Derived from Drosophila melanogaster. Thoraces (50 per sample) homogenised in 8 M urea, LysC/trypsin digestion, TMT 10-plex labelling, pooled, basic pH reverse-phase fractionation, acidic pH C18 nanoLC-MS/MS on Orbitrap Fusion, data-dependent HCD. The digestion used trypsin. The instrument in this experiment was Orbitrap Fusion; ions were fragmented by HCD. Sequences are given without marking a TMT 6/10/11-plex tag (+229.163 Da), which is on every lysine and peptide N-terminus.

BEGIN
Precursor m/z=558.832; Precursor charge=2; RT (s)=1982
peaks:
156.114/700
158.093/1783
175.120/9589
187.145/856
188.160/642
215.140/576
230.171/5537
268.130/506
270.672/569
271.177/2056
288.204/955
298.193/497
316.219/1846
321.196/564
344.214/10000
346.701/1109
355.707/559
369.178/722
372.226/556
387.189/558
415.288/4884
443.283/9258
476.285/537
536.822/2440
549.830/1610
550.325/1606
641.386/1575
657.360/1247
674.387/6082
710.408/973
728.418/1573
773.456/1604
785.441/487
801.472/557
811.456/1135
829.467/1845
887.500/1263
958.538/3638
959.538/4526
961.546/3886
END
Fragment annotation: 175.120 y1 +R | 288.204 y2 +L | 476.285 y4 +ST | 674.387 y6 +PT | 773.456 y7 +V | 344.214 b1 +N | 443.283 b2 +V | 641.386 b4 +PT | 728.418 b5 +S | 829.467 b6 +T | 158.093 y1-NH3 | 271.177 y2-NH3 | 372.226 y3-NH3 | 657.360 y6-NH3 | 710.408 b5-H2O | 811.456 b6-H2O | 316.219 a1 | 415.288 a2 | 801.472 a6 | 549.830 parent-H2O^2 | 550.325 parent-NH3^2 | 187.145 internal-TL-CO | 215.140 internal-TL | 387.189 internal-PTST | 230.171 whole tag
Sequence: NVPTSTLR
Chance of being right: 0.99
Next best: n/a
Backbone bonds with an ion: 6 of 7
Order taken from the database: P3-T4